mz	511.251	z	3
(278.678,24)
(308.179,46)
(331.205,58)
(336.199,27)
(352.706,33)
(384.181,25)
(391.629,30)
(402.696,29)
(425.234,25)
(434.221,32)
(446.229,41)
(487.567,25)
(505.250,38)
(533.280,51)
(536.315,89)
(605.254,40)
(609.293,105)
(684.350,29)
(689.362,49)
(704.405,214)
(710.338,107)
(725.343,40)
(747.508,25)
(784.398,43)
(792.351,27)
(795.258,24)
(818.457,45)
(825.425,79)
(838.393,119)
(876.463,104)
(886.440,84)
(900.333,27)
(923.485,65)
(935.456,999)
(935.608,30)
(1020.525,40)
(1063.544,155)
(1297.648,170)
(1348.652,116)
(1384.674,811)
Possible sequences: {"FSSFKPQTYDVGR": "very high"}
Formula: C70H102N18O21
Calculated mass: 1530.7467 Da
Intensity explained: 65%
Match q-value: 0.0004
Source protein: ATP synthase subunit d, mitochondrial (PDIGIT_LOCUS1398, A0A9W4XE41)
Position in protein: 76-88
Species: Periconia digitata
Measured neutral mass: 1530.731 Da
Cleavage: one end was not made by the enzyme
Order not shown by the fragments: S3-F4, V11-R13
Annotation:
331.205  y3
446.229  y4
609.293  y5
710.338  y6
838.393  y7
935.456  y8
1063.544  y9
1297.648  y11
1384.674  y12
402.696  b7-H2O 2+
505.250  prec-H2O 3+
605.254  int. PQTYD

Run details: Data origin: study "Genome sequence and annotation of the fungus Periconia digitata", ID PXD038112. The analysed material came from Periconia digitata. The sample: strain: Y3 (CNCM I-4278); material: mycelium. For digestion, trypsin was used. Instrument for these spectra: timsTOF Pro.